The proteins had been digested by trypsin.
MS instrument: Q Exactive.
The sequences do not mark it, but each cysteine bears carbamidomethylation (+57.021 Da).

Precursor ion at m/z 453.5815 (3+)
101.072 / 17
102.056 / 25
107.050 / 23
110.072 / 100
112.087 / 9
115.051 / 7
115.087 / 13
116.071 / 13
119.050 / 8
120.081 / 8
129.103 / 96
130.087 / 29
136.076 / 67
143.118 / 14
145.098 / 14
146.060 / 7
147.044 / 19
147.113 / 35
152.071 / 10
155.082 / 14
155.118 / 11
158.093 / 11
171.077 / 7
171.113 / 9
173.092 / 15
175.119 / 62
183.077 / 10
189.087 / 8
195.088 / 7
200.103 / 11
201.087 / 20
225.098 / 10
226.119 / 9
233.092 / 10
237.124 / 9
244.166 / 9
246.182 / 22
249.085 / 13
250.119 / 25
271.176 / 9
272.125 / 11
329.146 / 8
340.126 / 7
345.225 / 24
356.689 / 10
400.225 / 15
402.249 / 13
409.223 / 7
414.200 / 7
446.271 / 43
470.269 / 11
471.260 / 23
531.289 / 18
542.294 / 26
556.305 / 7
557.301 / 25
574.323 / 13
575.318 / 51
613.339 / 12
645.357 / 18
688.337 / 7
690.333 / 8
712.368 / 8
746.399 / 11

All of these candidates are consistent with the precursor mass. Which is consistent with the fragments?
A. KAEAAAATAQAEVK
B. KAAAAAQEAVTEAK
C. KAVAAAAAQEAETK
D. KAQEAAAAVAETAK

Option: A; peptide: KAEAAAATAQAEVK. The counts of b and y ions that match are 10 for A, 2 for B, 1 for C and 1 for D.

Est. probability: 99%
Fragment matches: Imm-Q 101.072, Imm-E 102.056, y1-H2O 129.103, y1-NH3 130.087, y1 147.113, y2 246.182, internal AEA 272.125, internal QAE 329.146, b4 400.225, y8++ 409.223, b5 471.260, b6 542.294, y5-H2O 556.305, y5-NH3 557.301, y5 574.323, b7 613.339, y6 645.357, y7 746.399